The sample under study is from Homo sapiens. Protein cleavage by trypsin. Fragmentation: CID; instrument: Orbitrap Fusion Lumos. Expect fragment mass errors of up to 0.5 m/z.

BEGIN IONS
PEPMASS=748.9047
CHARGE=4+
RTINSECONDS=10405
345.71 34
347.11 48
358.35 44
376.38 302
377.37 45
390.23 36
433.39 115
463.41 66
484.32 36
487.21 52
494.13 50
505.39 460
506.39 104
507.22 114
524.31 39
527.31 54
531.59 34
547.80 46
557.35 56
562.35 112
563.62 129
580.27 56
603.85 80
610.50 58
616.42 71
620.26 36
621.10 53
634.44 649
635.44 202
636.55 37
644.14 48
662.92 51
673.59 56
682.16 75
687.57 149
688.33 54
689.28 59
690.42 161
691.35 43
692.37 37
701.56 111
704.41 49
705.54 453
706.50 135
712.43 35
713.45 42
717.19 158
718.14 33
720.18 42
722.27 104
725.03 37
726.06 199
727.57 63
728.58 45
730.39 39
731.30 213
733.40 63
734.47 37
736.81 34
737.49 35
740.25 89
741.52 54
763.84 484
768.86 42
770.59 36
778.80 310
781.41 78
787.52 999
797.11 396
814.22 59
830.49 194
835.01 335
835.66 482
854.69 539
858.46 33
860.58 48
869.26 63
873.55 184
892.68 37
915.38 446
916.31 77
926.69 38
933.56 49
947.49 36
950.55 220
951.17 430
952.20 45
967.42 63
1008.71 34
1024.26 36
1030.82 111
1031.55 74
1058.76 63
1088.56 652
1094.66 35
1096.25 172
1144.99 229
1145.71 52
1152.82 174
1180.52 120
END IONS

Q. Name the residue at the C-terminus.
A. K = lysine.

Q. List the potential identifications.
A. [+229.1629]-QK[+229.1629]PISIDSDLLC[+57.0215]AC[+57.0215]DLAEEK[+229.1629] (firm, 99%)

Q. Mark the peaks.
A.
376.38	y1
377.37	y1 M+1
505.39	y2
506.39	y2 M+1
507.22	b5 2+
563.62	b6 2+
634.44	y3
635.44	y3 M+1
687.57	a2 or y4-H2O
705.54	y4
706.50	y4 M+1
722.27	b9 2+
778.80	b10 2+
835.01	b11 2+
915.38	b12 2+
933.56	y6
950.55	b13 2+
1030.82	b14 2+
1088.56	b15 2+
1144.99	b16 2+
1180.52	b17 2+